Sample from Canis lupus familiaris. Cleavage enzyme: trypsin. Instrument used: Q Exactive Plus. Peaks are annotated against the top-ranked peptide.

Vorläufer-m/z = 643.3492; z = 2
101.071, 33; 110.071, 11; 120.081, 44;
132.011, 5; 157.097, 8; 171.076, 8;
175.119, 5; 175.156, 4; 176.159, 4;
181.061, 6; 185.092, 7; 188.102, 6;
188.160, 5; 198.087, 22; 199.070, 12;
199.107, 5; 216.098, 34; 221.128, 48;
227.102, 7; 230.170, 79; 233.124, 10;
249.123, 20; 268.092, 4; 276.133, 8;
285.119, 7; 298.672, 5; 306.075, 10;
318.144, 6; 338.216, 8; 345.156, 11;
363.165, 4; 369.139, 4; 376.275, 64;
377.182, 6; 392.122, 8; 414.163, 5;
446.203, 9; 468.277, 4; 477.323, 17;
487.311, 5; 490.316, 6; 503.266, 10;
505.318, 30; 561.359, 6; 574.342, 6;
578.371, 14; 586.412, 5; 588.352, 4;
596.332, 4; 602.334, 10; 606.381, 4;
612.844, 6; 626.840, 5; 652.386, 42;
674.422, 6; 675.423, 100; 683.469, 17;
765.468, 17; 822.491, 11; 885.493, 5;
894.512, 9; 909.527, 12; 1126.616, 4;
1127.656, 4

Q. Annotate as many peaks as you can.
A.
101.071 → Q immonium
120.081 → F immonium
221.128 → a2
230.170 → intact tag
249.123 → b2
338.216 → y4(2+)
345.156 → int FQS-18
363.165 → int FQS
376.275 → y1
377.182 → b3
446.203 → b4-18
477.323 → y2
578.371 → y3
675.423 → y4
822.491 → y5
909.527 → y6

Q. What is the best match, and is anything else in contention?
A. {"TFQSFPTTK(tmt)": "90%"}

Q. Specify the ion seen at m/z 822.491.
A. You are looking at y5 at m/z 822.491, which corresponds to the last 5 residues (FPTTK), charge 1+.

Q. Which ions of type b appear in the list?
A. b2 and b3.

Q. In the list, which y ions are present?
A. y1, y2, y3, y4, y5 and y6.

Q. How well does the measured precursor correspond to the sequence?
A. Theoretical m/z = 643.3531, thus error = -6.1 ppm.